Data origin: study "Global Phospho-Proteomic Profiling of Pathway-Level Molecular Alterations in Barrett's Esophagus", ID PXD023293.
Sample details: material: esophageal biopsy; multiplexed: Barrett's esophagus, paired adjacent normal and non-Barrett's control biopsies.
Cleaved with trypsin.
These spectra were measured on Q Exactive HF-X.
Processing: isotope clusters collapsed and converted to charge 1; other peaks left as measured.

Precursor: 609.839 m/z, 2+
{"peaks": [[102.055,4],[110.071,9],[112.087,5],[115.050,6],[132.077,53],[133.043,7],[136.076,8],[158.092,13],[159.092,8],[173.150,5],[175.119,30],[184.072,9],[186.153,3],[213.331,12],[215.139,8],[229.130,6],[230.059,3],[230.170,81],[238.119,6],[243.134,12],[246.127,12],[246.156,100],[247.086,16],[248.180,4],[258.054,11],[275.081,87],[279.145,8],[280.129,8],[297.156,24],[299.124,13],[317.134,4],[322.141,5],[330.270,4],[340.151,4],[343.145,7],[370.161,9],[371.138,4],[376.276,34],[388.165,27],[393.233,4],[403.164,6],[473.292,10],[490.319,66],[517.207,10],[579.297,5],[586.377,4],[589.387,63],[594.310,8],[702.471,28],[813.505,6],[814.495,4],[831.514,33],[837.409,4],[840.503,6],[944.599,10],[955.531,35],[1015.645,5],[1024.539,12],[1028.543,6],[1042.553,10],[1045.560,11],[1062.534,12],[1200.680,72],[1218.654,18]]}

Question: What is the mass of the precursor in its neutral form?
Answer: 1217.663 Da, from (m/z − 1.00728) × 2.

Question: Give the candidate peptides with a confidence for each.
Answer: NC[Carbamidomethyl]IEIVNK[TMT6plex]
Probability: 0.99
Close rivals: none in contention

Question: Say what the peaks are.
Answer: b2 (275.081); tag ion (230.170); y2 (490.319); y3 (589.387); y1 (376.276); y5 (831.514); y4 (702.471); b3 (388.165); a2 (247.086); b2-NH3 (258.054); y2-NH3 (473.292); y6 (944.599); b4 (517.207); imm(C(cam)) (133.043); y5-H2O (813.505); internal C[Carbamidomethyl]IE (403.164); imm(E) (102.055); b3-NH3 (371.138); y5-NH3 (814.495)

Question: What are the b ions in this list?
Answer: b2, b3 and b4.